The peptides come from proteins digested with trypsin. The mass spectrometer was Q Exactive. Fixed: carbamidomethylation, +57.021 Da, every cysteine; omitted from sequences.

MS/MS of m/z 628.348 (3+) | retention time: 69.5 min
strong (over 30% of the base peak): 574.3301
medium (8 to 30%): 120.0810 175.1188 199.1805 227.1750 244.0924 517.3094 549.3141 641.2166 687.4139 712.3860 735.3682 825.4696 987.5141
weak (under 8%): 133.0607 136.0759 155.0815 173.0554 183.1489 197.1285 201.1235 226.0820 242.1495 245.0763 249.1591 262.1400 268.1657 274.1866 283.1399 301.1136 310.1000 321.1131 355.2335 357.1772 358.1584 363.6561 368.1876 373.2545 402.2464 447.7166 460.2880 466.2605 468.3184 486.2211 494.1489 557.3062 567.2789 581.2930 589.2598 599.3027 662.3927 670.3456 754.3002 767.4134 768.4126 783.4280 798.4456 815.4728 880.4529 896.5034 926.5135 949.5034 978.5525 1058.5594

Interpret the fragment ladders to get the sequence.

For the precursor at m/z 628.348 in charge state 3+, the neutral mass is 1882.022 Da.

y ions in order from the C-terminus, measured from water plus a proton (19.018):
y1 175.1188: +156.1010 = R
y2 274.1866: +99.0678 = V
y3 373.2545: +99.0679 = V
y4 460.2880: +87.0335 = S
y5 517.3094: +57.0214 = G
y6 574.3301: +57.0207 = G
y7 687.4139: +113.0838 = L/I
y8 815.4728: +128.0589 = Q
y10 987.5141: +172.0413 = possibly D + G
y11 1058.5594: +71.0453 = A
Step from the final y ion to the whole peptide (MH+): 824.47 = an unresolved gap

b ladder, read from the N-terminal end, beginning with a proton (1.007):
b2 227.1750: +226.1677 = possibly L/I + L/I
b? 355.2335: +128.0585 = possibly Q, or A + G
b? 468.3184: +113.0849 = L/I
b? 712.3860: +244.0676 = possibly D + E
b? 825.4696: +113.0836 = L/I
b? 896.5034: +71.0338 = A

That gives [226.1677 Da][128.0585 Da]L[244.0676 Da]LA[172.0413 Da]QLGGSVVR; these steps do not settle the rest. L stands for leucine or isoleucine, which have the same mass.

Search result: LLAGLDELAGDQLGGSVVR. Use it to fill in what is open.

LL weighs 226.168, for the gap of 226.1677.
AG weighs 128.059, for the gap of 128.0585.
DE weighs 244.070, for the gap of 244.0676.
GD weighs 172.048, for the gap of 172.0413.
Calculated mass 1882.016 Da; observed 1882.022 Da.

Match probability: 99%
Peak identities: 173.0554 int. GD | 175.1188 y1 | 199.1805 a2 | 227.1750 b2 | 242.1495 int. QL | 244.0924 int. DQ | 245.0763 int. DE | 274.1866 y2 | 301.1136 int. GDQ | 355.2335 b4 | 357.1772 int. DQL | 358.1584 int. LDE | 373.2545 y3 | 460.2880 y4 | 468.3184 b5 | 517.3094 y5 | 557.3062 y6-NH3 | 574.3301 y6 | 687.4139 y7 | 712.3860 b7 | 798.4456 y8-NH3 | 815.4728 y8 | 825.4696 b8 | 896.5034 b9 | 987.5141 y10 | 1058.5594 y11